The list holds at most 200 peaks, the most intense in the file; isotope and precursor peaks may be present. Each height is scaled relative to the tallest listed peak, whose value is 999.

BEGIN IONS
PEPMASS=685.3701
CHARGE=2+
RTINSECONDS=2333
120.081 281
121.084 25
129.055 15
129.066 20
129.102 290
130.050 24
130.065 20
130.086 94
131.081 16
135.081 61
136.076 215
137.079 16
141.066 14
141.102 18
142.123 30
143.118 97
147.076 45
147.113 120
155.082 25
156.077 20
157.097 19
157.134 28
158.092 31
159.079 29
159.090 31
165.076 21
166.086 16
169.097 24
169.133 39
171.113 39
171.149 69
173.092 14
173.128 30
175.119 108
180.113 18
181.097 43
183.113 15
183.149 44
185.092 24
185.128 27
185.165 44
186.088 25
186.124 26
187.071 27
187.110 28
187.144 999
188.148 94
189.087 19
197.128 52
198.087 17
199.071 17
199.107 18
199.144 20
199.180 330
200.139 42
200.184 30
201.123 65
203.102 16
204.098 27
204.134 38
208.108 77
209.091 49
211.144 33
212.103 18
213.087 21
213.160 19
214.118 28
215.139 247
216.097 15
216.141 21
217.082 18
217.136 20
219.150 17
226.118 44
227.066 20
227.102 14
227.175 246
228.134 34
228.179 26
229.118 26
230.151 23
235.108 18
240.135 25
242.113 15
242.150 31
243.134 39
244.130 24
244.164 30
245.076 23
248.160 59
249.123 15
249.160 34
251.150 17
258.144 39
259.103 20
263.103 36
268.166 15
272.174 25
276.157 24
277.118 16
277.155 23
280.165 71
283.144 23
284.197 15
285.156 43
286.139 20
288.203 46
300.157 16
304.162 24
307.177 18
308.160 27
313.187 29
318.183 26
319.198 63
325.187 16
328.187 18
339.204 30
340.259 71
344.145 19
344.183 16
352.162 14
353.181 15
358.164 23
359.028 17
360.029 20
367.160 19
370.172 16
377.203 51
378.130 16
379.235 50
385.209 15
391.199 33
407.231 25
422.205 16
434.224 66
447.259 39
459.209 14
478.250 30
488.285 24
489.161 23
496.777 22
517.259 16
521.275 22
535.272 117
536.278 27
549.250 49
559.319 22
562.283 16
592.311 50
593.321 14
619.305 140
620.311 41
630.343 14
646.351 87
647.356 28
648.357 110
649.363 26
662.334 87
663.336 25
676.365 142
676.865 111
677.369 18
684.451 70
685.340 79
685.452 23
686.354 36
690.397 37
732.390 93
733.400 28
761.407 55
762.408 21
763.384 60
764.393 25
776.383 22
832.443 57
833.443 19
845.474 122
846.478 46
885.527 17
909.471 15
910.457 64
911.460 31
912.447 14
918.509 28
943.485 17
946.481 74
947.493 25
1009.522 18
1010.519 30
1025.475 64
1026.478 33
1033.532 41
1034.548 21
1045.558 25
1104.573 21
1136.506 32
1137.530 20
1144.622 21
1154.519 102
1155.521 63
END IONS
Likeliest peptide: QPVVNAVIDDATK
Estimated confidence: very high
Other candidates: none
Modified residues: none | Calculated monoisotopic mass: 1368.7249 Da | Intensity explained: 20% | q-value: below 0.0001 | Protein: Dihydrolipoyllysine-residue succinyltransferase component of 2-oxoglutarate dehydrogenase complex, mitochondrial (Dlst, Q9D2G2) | Organism: Mus musculus | Observed mass: 1368.726 Da | Cleavage: one end was not made by the enzyme
Peak labels: y1 at 147.113 | y2 at 248.160 | y3 at 319.198 | y4 at 434.224 | y5 at 549.250 | y6 at 662.334 | y7 at 761.407 | y8 at 832.443 | y9 at 946.481 | y10 at 1045.558 | y11 at 1144.622 | b2 at 226.118 | b3 at 325.187 | y1-H2O at 129.102 | y1-NH3 at 130.086 | y2-H2O at 230.151 | b2-H2O at 208.108 | b2-NH3 at 209.091 | b3-H2O at 307.177 | b3-NH3 at 308.160 | b4-NH3 at 407.231 | b5-NH3 at 521.275 | b6-NH3 at 592.311 | b7-H2O at 690.397 | b9-H2O at 918.509 | b10-H2O at 1033.532 | b11-H2O at 1104.573 | precursor-H2O++ at 676.365 | y6 13C at 663.336 | precursor-H2O++ 13C at 676.865 | precursor-H2O++ 13C2 at 677.369 | y7 13C at 762.408 | y8 13C at 833.443

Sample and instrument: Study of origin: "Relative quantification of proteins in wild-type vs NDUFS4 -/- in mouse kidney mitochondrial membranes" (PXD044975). The sample was taken from Mus musculus. Experimental condition: material: kidney mitochondrial membranes; genotype: wild type; health: healthy; time: age 4-5 weeks. Cleavage enzyme: trypsin. Instrument: Q Exactive HF, HCD.